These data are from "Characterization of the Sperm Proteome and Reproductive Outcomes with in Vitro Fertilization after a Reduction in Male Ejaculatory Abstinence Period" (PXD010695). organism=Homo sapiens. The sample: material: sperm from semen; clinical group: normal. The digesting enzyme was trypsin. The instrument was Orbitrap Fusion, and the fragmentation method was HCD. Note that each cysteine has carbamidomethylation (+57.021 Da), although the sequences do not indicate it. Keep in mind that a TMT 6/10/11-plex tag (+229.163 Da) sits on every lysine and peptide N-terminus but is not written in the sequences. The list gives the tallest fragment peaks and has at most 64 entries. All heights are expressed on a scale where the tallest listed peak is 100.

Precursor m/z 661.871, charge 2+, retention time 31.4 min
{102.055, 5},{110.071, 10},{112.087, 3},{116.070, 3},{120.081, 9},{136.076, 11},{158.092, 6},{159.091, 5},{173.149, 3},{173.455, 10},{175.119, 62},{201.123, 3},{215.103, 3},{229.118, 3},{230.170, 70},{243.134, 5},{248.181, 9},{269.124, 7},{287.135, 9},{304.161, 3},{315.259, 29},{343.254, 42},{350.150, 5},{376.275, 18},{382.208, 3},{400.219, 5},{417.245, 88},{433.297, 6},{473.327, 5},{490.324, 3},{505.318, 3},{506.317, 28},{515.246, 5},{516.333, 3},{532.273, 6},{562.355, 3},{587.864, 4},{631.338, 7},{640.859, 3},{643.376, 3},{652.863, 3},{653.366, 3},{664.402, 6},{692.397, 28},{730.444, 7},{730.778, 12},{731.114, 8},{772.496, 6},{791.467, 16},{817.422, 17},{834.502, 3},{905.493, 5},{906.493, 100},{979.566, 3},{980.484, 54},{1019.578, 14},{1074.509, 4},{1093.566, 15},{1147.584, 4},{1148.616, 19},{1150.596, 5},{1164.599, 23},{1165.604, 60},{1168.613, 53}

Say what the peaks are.
E immonium	102.055
R-NH3 immonium	112.087
Y immonium	136.076
y1-NH3	158.092
W immonium	159.091
y1	175.119
int. DL-CO	201.123
int. VD	215.103
int. DL	229.118
tag ion	230.170
int. LE	243.134
y2-NH3	287.135
y2	304.161
a1	315.259
b1	343.254
int. YW	350.150
y3-NH3	400.219
y3	417.245
b2	506.317
y4-NH3	515.246
y4	532.273
y5	631.338
parent-H2O²⁺	652.863
parent-H2O²⁺ iso1	653.366
a3	664.402
b3	692.397
b4	791.467
y6	817.422
b5	906.493
y7	980.484
b6	1019.578
b7	1148.616

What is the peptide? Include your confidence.
IYWVDLER
Estimated probability: 99%

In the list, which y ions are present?
y1, y2, y3, y4, y5, y6 and y7.

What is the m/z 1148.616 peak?
The peak at m/z 1148.616 comes from b7, that is, the first 7 residues (IYWVDLE), charge 1+.

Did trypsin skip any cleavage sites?
Missed cleavages: none.

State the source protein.
Pro-epidermal growth factor (EGF, P01133), residues 88 to 95.